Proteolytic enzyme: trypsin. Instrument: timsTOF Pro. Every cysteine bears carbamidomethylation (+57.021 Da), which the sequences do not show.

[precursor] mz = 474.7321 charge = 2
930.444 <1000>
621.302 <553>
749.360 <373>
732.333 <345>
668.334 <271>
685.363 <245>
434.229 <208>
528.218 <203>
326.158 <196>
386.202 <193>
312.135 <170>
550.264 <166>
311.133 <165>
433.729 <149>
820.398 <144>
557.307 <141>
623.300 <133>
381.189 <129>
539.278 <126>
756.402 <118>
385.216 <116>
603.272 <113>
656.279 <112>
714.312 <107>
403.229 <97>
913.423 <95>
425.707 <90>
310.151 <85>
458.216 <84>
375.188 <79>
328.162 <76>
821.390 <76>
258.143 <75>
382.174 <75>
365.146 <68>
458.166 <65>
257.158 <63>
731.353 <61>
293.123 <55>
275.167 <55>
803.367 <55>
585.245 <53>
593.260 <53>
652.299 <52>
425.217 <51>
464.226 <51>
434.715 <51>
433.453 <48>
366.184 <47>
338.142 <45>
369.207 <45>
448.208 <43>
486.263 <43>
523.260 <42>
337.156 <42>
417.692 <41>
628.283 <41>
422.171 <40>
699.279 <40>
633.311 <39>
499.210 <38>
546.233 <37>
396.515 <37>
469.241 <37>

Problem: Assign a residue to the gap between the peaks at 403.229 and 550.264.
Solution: A residue mass of 147.035, that of methionine (M) with oxidation, matches the observed gap of 147.035.

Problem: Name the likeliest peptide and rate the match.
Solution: QAQAM(+15.99)QQK
Confidence: 99%

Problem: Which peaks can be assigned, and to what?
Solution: y2-H2O = 257.158; y2-NH3 = 258.143; b3-H2O = 310.151; b3-NH3 = 311.133; b3 = 328.162; y6^2 = 375.188; b4-H2O = 381.189; b4-NH3 = 382.174; y3-H2O = 385.216; y3-NH3 = 386.202; y3 = 403.229; y4-CH4SO = 486.263; b5-H2O = 528.218; b5 = 546.233; y4 = 550.264; y5-CH4SO = 557.307; y5 = 621.302; b6-H2O = 656.279; y6-CH4SO = 685.363; y6-NH3 = 732.333; y6 = 749.360; y7-CH4SO = 756.402; y7-NH3 = 803.367; y7 = 820.398

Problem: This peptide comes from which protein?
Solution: Nucleoid-associated protein CCNA_00269 (CCNA_00269, B8GYD9), residues 10 to 17.